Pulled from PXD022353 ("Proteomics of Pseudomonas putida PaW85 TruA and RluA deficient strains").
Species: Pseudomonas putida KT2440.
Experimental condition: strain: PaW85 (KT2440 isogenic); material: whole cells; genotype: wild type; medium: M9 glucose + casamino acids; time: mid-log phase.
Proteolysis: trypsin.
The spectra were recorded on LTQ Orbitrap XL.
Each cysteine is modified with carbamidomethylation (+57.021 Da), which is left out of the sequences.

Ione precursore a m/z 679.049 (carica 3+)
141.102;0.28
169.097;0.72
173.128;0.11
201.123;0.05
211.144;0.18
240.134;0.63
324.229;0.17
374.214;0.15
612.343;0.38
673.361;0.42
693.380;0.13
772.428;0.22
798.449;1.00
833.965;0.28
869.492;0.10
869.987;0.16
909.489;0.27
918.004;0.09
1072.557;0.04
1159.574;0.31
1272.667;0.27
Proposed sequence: ISPAAPLILSYHVALDQAR (high, 99%)
Monoisotopic mass: 2034.1262 Da
Intensity explained: 100%
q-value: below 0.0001
Protein: Adenylosuccinate synthetase (purA, Q88DD8)
Position in protein: 100-118
Protein's organism: Pseudomonas putida
Precursor neutral mass: 2034.125 Da
Fragment annotation: 141.10 is internal PA-CO, 169.10 is internal PA, 173.13 is a2, 201.12 is b2, 211.14 is internal PL, 240.13 is internal PAA, 324.23 is internal PLI, 374.21 is y3, 612.34 is y17(3+), 673.36 is y6, 693.38 is y12(2+), 772.43 is y7, 798.45 is y14(2+), 833.97 is y15(2+), 869.49 is y16(2+), 869.99 is y16(2+) iso1, 909.49 is y8, 918.00 is y17(2+), 1072.56 is y9, 1159.57 is y10, 1272.67 is y11